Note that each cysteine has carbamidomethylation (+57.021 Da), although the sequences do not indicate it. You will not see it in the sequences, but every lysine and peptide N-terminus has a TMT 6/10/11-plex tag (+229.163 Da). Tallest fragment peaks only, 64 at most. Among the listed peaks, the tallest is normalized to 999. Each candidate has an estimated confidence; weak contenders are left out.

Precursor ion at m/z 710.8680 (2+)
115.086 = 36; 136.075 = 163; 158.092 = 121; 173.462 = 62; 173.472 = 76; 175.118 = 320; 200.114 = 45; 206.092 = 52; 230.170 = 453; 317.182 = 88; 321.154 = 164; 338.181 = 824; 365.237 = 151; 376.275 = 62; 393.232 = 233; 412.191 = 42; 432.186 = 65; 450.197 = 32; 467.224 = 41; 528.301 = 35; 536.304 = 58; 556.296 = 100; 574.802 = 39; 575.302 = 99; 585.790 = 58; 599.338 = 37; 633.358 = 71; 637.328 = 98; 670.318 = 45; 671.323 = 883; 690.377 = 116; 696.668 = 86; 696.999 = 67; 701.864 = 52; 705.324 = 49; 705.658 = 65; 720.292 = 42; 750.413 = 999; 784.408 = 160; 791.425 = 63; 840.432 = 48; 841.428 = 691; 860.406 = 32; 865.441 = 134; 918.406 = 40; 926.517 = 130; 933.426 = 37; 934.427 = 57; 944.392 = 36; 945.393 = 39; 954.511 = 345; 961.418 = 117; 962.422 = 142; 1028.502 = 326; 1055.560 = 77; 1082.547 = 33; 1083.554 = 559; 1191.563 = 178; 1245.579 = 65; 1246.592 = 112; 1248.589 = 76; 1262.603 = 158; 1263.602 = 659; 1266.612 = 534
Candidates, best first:
- YYDLGIEYR	99%
Mods: only the fixed ones; Chemical formula: C64[13C]4H98N13[15N]O19; Calculated monoisotopic mass: 1419.7237 Da; Explained intensity: 65%; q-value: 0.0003; Measured neutral mass: 1419.721 Da; Residues whose order the peaks leave open: none
Identified fragments: 136.075 immonium Y, 158.092 y1-NH3, 175.118 y1, 230.170 tag ion, 321.154 y2-NH3, 338.181 y2, 365.237 a1, 393.232 b1, 450.197 y3-NH3, 467.224 y3, 528.301 a2, 556.296 b2, 637.328 y5, 671.323 b3, 701.864 precursor-H2O 2+, 750.413 y6, 784.408 b4, 841.428 b5, 865.441 y7, 926.517 a6, 954.511 b6, 1028.502 y8, 1055.560 a7, 1083.554 b7

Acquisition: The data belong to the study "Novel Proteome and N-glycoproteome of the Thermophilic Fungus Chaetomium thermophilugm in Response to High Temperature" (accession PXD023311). The sample was obtained from Thermochaetoides thermophila. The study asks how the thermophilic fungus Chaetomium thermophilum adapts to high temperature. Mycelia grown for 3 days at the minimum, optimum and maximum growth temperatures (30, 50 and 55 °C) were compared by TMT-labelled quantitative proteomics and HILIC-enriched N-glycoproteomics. Recorded for this sample: strain: CGMCC 3.17990; material: mycelium; medium: CCM medium; time: 3 days growth; temperature: 30, 50 and 55 °C mixed in one TMT set; fraction: 18. Digestion enzyme: trypsin. Spectra from Q Exactive Plus, fragmentation method HCD.